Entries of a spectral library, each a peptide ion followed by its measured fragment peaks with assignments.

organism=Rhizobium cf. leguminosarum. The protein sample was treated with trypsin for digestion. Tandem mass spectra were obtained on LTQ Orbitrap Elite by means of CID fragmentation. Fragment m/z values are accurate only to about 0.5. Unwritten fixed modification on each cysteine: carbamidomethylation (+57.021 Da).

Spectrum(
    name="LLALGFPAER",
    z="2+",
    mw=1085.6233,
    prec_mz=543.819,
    data={
    172.83: 0.03,
    198.98: (0.17, "a(2)"),
    200.85: 0.09,
    226.93: (0.19, "b(2)"),
    288.00: 0.05,
    298.03: (0.32, "b(3)"),
    299.00: 0.05,
    330.07: 0.04,
    355.08: 0.06,
    375.07: (0.04, "y(3)"),
    383.15: (0.25, "a(4)"),
    387.09: 0.04,
    405.93: 0.04,
    411.16: (0.20, "b(4)"),
    412.24: (0.03, "b(4) 13C"),
    430.58: (0.14, "y(8)^2"),
    431.08: 0.05,
    434.74: 0.04,
    443.54: 0.15,
    444.05: 0.07,
    468.16: (0.10, "b(5)"),
    469.09: (0.04, "b(5) 13C"),
    472.10: (0.35, "y(4)"),
    473.08: (0.06, "y(4) 13C"),
    487.68: 0.06,
    502.13: 0.05,
    503.12: 0.03,
    507.14: 0.03,
    516.25: 0.03,
    526.04: 0.09,
    527.12: 0.03,
    534.20: 0.06,
    534.62: (0.45, "parent-H2O^2"),
    535.02: 0.18,
    553.10: 0.09,
    587.20: 0.05,
    615.22: (0.27, "b(6)"),
    616.25: (0.13, "b(6) 13C"),
    619.18: (0.23, "y(5)"),
    620.19: (0.05, "y(5) 13C"),
    624.28: 0.05,
    646.69: 0.03,
    676.21: (1.00, "y(6)"),
    677.26: (0.25, "y(6) 13C"),
    681.26: 0.03,
    686.28: 0.15,
    687.27: 0.05,
    688.27: 0.04,
    702.19: 0.21,
    702.76: 0.05,
    739.21: 0.09,
    740.24: 0.06,
    770.27: 0.04,
    789.27: (0.24, "y(7)"),
    790.33: (0.10, "y(7) 13C"),
    799.36: 0.06,
    858.47: 0.03,
    860.35: (0.50, "y(8)"),
    861.34: (0.21, "y(8) 13C"),
    886.37: 0.42,
    887.36: 0.15,
    912.11: 0.03,
    973.28: 0.08,
    974.34: 0.03
}
)
Posterior probability: 99%

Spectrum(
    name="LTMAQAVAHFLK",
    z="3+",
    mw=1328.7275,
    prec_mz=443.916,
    data={
    141.90: 0.04,
    151.83: 0.03,
    186.85: (0.11, "a(2)"),
    214.91: (0.13, "b(2)"),
    327.98: (0.04, "b(3)-H2O"),
    330.07: 0.01,
    345.09: 0.01,
    358.07: 0.02,
    372.22: 0.01,
    372.74: (0.02, "y(10)^3"),
    393.34: 0.01,
    398.94: 0.01,
    401.24: 0.01,
    409.47: 0.04,
    414.95: 0.02,
    416.02: 0.02,
    417.22: 0.01,
    423.25: 0.01,
    425.03: 0.03,
    426.07: 0.04,
    426.98: 0.01,
    432.08: 0.02,
    434.58: 0.01,
    437.73: 0.01,
    457.08: (0.04, "y(8)^2"),
    457.61: 0.02,
    492.59: (0.15, "y(9)^2"),
    493.10: 0.08,
    515.78: 0.01,
    544.17: 0.02,
    552.14: 0.01,
    557.52: 0.01,
    558.11: (1.00, "y(10)^2"),
    558.54: 0.68,
    559.02: 0.18,
    559.64: 0.01,
    583.12: 0.01,
    583.69: 0.01,
    598.12: 0.02,
    599.59: 0.02,
    600.12: 0.02,
    600.52: 0.01,
    604.63: 0.01,
    608.63: (0.29, "y(11)^2"),
    609.07: 0.22,
    613.24: 0.01,
    613.63: 0.35,
    614.06: 0.27,
    614.87: 0.06,
    616.10: 0.03,
    621.64: 0.01,
    714.14: 0.01,
    786.32: 0.01
}
)
Posterior probability: 99%

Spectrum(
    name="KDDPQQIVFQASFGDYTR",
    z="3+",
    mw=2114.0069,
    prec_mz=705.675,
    data={
    458.04: 0.18,
    462.58: (0.32, "b(8)^2"),
    529.01: 0.13,
    536.09: (0.14, "y(4)-H2O or b(9)^2"),
    554.07: (0.16, "y(4)"),
    557.19: 0.14,
    573.68: 0.18,
    579.18: 0.13,
    582.63: 0.12,
    584.04: 0.16,
    586.19: 0.18,
    592.19: 0.54,
    592.75: 0.41,
    596.25: (0.16, "y(10)^2"),
    600.12: (0.32, "b(10)^2"),
    605.59: 0.14,
    611.17: (0.83, "y(5)"),
    613.75: 0.13,
    615.26: 0.19,
    630.28: 0.12,
    635.71: (1.00, "b(11)^2"),
    636.21: 0.21,
    645.59: 0.16,
    648.64: 0.20,
    649.12: 0.15,
    654.26: 0.12,
    655.26: 0.15,
    656.30: 0.14,
    657.28: 0.16,
    670.19: 0.19,
    677.15: 0.13,
    679.20: (0.71, "b(12)^2"),
    679.63: 0.18,
    687.35: 0.32,
    687.93: 0.19,
    688.33: 0.16,
    693.67: 0.44,
    694.11: 0.15,
    696.28: 0.21,
    696.78: 0.22,
    735.28: 0.17,
    739.28: 0.28,
    743.71: (0.54, "b(13)-H2O^2"),
    752.20: 0.19,
    752.72: (0.36, "b(13)^2"),
    753.30: 0.23,
    758.21: (0.45, "y(6)"),
    759.19: (0.17, "y(6) 13C"),
    781.28: (0.26, "b(14)^2"),
    825.25: (0.24, "b(7)"),
    845.23: (0.74, "y(7)"),
    865.35: 0.15,
    898.23: 0.18,
    900.02: 0.14,
    916.24: (0.29, "y(8)"),
    924.35: (0.43, "b(8)"),
    962.20: 0.13,
    970.92: (0.17, "b(17)^2"),
    1044.31: (0.13, "y(9)"),
    1071.45: (0.13, "b(9)"),
    1183.55: 0.20,
    1191.46: (0.22, "y(10)"),
    1210.50: 0.14,
    1263.55: 0.12
}
)
Posterior probability: 99%